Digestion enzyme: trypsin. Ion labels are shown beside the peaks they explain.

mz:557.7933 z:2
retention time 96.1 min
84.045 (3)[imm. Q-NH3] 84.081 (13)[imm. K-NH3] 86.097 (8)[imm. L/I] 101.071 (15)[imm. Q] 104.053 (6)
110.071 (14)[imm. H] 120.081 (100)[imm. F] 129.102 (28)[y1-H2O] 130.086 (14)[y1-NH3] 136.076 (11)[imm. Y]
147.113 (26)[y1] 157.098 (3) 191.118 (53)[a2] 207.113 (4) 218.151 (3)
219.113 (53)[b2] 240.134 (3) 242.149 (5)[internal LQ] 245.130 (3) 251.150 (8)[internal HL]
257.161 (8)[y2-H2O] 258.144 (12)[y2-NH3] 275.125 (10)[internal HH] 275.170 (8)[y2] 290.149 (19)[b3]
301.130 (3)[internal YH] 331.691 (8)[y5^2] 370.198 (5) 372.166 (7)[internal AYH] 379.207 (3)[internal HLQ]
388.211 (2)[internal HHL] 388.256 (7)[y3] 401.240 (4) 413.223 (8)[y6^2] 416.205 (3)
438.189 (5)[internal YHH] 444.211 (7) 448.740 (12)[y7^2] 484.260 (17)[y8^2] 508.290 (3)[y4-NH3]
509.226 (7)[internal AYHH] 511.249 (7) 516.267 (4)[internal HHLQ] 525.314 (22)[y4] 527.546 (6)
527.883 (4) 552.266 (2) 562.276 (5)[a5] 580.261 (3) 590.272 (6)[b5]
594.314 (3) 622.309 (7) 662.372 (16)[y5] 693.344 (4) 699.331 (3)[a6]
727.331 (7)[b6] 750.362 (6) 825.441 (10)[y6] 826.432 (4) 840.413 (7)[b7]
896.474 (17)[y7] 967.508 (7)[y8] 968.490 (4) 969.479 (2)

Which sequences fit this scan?
1. FAAYHHLQK: 99%

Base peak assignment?
m/z 120.081 is identified as imm. F, representing the immonium ion of phenylalanine.

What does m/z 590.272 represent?
That peak, m/z 590.272, is b5: the first 5 residues (FAAYH), charge 1+.